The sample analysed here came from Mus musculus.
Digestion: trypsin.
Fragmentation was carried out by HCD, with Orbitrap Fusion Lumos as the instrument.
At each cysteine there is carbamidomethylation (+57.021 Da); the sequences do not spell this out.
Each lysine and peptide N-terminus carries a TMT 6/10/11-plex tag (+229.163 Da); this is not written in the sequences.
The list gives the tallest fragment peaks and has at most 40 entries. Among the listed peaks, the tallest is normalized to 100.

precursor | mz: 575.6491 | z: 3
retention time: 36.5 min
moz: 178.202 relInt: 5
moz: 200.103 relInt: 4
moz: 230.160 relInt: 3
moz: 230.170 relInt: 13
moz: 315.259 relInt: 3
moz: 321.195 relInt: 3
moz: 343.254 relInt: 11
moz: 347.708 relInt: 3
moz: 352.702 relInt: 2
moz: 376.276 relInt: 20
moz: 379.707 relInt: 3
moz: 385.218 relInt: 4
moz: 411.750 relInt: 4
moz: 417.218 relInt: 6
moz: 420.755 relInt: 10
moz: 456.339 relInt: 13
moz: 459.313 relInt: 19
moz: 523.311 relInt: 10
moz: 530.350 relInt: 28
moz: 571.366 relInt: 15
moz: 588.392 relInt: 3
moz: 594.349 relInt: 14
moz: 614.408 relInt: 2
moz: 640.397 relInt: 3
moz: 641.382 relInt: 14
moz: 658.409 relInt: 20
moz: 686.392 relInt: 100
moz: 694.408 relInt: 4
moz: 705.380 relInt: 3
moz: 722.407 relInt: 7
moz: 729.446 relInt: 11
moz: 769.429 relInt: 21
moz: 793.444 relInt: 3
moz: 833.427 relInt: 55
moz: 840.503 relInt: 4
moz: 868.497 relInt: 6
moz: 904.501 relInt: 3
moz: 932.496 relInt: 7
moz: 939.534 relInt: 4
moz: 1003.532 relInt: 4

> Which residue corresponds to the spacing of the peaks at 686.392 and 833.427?
Observed difference: 147.035. Matching residue: methionine (M) with oxidation. Residue mass: 147.035.

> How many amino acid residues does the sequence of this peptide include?
11 amino acid residues.

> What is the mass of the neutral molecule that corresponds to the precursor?
1723.925 Da, obtained as 3 × (m/z − 1.00728).

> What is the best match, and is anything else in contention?
#1 LIDDM(+15.99)VAQAM(+15.99)K, probability 99%

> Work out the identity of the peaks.
200.103 int AQ; 230.170 tag ion; 315.259 a1; 343.254 b1; 376.276 y1; 456.339 b2; 459.313 y2-CH4SO; 523.311 y2; 530.350 y3-CH4SO; 571.366 b3; 594.349 y3; 658.409 y4-CH4SO; 686.392 b4; 705.380 y4-NH3; 722.407 y4; 729.446 y5-CH4SO; 769.429 b5-CH4SO; 793.444 y5; 833.427 b5; 868.497 b6-CH4SO; 904.501 a6; 932.496 b6; 939.534 b7-CH4SO; 1003.532 b7